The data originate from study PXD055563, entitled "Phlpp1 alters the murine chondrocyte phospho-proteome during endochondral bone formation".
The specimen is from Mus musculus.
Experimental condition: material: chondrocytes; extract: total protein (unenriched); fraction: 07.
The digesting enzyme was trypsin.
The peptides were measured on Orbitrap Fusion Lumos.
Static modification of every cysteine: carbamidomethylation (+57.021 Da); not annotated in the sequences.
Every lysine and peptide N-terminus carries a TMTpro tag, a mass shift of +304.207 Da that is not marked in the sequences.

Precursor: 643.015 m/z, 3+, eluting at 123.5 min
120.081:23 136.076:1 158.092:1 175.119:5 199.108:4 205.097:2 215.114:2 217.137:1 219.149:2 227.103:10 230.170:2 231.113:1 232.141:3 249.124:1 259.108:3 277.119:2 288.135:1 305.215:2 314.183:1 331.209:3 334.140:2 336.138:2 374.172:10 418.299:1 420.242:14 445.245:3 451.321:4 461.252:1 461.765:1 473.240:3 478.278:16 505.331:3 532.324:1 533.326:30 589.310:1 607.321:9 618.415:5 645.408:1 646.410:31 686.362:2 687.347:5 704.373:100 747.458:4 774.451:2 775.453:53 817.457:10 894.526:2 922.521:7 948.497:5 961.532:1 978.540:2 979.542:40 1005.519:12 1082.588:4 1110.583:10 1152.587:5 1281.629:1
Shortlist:
1) DLIEFGMIPEFVGR | confident
Monoisotopic mass: 1926.0246 Da; Matched intensity: 95%; From protein: ATP-dependent clpX-like chaperone, mitochondrial (Clpx, Q9JHS4); Protein positions: 487-500; Residues the ladder does not order: none
Annotated peaks: 704.373 -> y6 | 775.453 -> b4 | 979.542 -> b6 | 646.410 -> b3 | 533.326 -> b2 | 120.081 -> Imm-F | 478.278 -> y4 | 420.242 -> b1 | 1005.519 -> y9 | 374.172 -> int PEF | 227.103 -> int PE | 817.457 -> y7 | 1110.583 -> b7 | 607.321 -> y5 | 922.521 -> b5 | 948.497 -> y8 | 1152.587 -> y10 | 618.415 -> a3 | 175.119 -> y1 | 687.347 -> y6-NH3 | 1082.588 -> a7 | 199.108 -> int PE-CO | 747.458 -> a4 | 259.108 -> int EF-H2O | 505.331 -> a2 | 232.141 -> y2 | 473.240 -> int PEFV | 331.209 -> y3 | 205.097 -> int FG | 686.362 -> y6-H2O | 215.114 -> y2-NH3 | 334.140 -> int EFG | 894.526 -> a5 | 336.138 -> int FGM | 305.215 -> cleaved tag | 277.119 -> int EF | 1281.629 -> y11 | 461.252 -> y4-NH3 | 249.124 -> int EF-CO | 961.532 -> b6-H2O | 158.092 -> y1-NH3 | 589.310 -> y5-H2O | 314.183 -> y3-NH3